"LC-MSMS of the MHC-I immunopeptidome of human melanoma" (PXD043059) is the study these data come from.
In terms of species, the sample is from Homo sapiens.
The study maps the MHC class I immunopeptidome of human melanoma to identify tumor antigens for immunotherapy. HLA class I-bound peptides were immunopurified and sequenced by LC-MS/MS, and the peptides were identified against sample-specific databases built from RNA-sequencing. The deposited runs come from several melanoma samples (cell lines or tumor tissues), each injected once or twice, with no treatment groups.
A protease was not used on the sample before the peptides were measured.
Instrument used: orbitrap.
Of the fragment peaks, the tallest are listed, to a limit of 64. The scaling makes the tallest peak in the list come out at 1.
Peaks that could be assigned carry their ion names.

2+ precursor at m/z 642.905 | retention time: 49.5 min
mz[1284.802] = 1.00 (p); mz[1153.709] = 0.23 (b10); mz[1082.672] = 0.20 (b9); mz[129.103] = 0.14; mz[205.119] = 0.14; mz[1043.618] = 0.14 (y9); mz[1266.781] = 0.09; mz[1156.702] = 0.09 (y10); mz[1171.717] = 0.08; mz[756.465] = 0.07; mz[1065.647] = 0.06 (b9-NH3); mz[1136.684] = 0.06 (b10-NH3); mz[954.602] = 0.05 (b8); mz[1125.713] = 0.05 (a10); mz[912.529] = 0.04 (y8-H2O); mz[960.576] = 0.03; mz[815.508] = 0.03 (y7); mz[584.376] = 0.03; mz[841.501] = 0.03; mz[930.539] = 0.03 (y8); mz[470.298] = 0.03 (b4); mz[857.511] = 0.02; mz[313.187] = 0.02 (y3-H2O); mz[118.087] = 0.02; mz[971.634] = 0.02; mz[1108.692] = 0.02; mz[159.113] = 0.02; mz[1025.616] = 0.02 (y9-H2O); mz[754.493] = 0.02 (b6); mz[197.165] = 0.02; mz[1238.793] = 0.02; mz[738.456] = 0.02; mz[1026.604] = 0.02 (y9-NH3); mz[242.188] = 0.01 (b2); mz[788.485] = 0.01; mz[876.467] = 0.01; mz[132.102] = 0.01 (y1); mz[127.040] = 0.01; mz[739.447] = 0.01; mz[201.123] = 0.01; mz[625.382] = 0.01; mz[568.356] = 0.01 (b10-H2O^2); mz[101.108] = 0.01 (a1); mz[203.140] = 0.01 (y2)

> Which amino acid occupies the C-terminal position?
Leucine or isoleucine (L/I).

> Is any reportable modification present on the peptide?
No modifications to list.

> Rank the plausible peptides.
KLLDRKSLQAI 0.99

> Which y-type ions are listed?
y1, y2, y7, y8, y9 and y10.

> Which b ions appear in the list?
b2, b4, b6, b8, b9 and b10.

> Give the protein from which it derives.
WASH complex subunit 4 (WASHC4, Q2M389), residues 373 to 383.

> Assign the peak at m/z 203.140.
m/z 203.140, ion y2, the last 2 residues (AI), charge 1+.